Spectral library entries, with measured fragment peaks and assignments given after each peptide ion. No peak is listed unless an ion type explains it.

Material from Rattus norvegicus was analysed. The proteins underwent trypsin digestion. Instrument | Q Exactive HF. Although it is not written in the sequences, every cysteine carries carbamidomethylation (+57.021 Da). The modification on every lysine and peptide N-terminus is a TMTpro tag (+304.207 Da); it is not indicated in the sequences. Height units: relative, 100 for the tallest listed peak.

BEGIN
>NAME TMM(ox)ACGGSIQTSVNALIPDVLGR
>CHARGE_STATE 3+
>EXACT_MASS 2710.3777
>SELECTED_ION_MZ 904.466
m/z                   relative abundance %  assignment
175.119               7                     y1
213.087               7                     PD internal
232.140               5                     y2
242.150               5                     IQ internal
299.171               5                     NAL internal
312.156               7                     PDV internal
345.225               5                     y3
406.262               5                     b1
444.293               25                    y4
537.303               9                     b2
639.346               6                     y6-NH3
656.373               100                   y6
684.338               29                    b3
755.376               41                    b4
769.457               35                    y7
882.541               33                    y8
887.411               5                     a5
915.410               29                    b5
953.578               20                    y9
965.451               5                     b7-CH4SO
972.427               13                    b6
1029.448              21                    b7
1050.594              5                     y10-NH3
1052.482              11                    b8-CH4SO
1067.621              56                    y10
1088.485              7                     a8
1098.470              37                    b8-H2O
1116.481              42                    b8
1165.568              7                     b9-CH4SO
1166.688              17                    y11
1201.572              6                     a9
1211.554              19                    b9-H2O
1229.566              29                    b9
1253.723              21                    y12
1293.625              5                     b10-CH4SO
1354.770              22                    y13
1357.623              12                    b10
1440.658              6                     b11-H2O
1458.671              12                    b11
1465.805              6                     y14-NH3
1482.829              12                    y14
1765.855              7                     b15-CH4SO
1811.834              5                     b15-H2O
END
How sure: 0.90
Could also be: TM(ox)MACGGSIQTSVNALIPDVLGR (prob. 0.05)